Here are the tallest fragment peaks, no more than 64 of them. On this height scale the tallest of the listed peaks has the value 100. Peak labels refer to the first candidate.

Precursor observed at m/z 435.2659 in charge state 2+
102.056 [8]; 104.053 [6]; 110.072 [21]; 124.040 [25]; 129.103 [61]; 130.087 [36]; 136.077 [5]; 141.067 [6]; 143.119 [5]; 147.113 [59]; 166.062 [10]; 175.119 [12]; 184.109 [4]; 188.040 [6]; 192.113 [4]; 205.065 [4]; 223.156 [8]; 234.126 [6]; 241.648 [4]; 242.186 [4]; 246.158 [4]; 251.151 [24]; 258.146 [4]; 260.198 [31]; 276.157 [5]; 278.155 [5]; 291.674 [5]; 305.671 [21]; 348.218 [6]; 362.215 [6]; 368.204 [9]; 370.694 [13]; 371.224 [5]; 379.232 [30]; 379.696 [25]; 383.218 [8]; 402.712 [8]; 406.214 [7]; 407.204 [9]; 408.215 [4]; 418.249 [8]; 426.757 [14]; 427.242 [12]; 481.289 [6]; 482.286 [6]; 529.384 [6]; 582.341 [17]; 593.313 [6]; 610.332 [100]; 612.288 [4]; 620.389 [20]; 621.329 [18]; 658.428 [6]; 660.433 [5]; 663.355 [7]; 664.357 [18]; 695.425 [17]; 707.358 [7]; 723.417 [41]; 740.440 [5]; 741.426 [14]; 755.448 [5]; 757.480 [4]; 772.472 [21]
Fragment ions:
147.113 y1
260.198 y2
658.428 y5
772.472 y6
368.204 b3
481.289 b4
610.332 b5
305.671 b5^2
723.417 b6
362.215 b6^2
129.103 y1-H2O
130.087 y1-NH3
242.186 y2-H2O
755.448 y6-NH3
184.109 a2
582.341 a5
695.425 a6
426.757 precursor-NH3^2
102.056 imm E
Match: PNRIELK, 99%
Monoisotopic mass: 868.5131 Da
Precursor mass error: +4.8 ppm
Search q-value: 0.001
Order taken from the database: none

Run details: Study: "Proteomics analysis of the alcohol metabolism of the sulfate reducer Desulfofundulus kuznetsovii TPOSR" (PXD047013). Sample source (organism): Desulfofundulus sp. TPOSR. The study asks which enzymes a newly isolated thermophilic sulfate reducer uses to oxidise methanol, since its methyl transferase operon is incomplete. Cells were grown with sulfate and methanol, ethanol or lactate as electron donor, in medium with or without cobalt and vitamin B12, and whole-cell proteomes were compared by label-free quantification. Conditions of this sample: strain: TPOSR (DSM 110707); genome: GCF_011393055.1; material: cells; treatment: lactate (20 mM) as electron donor; time: mid-exponential phase. Cleavage enzyme: trypsin. Peptides were fragmented with HCD and the spectra were recorded on Orbitrap Exploris 480.